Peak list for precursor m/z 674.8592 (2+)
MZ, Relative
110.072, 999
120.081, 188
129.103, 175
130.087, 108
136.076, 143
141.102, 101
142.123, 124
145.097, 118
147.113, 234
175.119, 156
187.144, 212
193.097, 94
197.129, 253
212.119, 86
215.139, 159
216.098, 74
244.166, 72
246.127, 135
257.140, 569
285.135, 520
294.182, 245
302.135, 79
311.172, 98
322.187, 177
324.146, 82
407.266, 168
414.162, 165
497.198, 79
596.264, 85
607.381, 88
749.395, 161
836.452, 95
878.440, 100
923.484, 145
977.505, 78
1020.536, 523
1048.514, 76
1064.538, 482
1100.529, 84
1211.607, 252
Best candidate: LTNPSNDTVLFK [secure, 99%]
Theoretical neutral mass: 1347.7034 Da | Backbone bonds with an ion: 8 of 11 | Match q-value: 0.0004 | Precursor neutral mass: 1347.704 Da | Order not shown by the fragments: L1-T2, N6-D7, T8-V9
Fragment ions:
120.081 → imm F
129.103 → y1-H2O
130.087 → y1-NH3
147.113 → y1
187.144 → a2
197.129 → b2-H2O
215.139 → b2
294.182 → y2
311.172 → b3-H2O
407.266 → y3
414.162 → int(PSND)
607.381 → y5
836.452 → y7
923.484 → y8
1020.536 → y9

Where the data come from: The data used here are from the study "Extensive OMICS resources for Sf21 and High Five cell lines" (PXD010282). Species listed for the study: Spodoptera frugiperda and Trichoplusia ni. Conditions of this sample: strain: Sf21; material: cells; extract: tryptic peptides, high pH reversed-phase prefractionated; method: MaxQuant Andromeda peak list, HCD FTMS. Protease: trypsin. Note that fragments of known charge are reported as if singly charged.